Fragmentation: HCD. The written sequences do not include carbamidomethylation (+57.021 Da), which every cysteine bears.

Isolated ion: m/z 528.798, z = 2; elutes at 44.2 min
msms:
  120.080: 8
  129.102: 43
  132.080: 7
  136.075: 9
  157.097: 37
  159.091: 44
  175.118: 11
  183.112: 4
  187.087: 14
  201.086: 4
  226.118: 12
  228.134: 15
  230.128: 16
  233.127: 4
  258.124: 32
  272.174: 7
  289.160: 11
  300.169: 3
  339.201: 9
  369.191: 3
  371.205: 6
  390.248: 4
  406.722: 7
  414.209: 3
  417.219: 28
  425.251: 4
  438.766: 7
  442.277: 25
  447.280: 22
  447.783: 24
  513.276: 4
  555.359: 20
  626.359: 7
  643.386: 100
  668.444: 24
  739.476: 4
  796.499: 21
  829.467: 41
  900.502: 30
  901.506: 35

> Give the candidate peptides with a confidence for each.
GVAWLLQNR - 90%

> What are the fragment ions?
175.118 y1; 289.160 y2; 417.219 y3; 643.386 y5; 829.467 y6; 900.502 y7; 157.097 b2; 228.134 b3; 414.209 b4; 513.276 y4-NH3; 626.359 y5-NH3; 406.722 y6-NH3²⁺; 129.102 a2; 230.128 AW-CO internal; 258.124 AW internal; 272.174 WL-CO internal; 300.169 WL internal; 371.205 AWL internal; 159.091 Imm-W

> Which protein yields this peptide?
Tetratricopeptide repeat protein 23-like (TTC23L, Q6PF05), residues 171 to 179.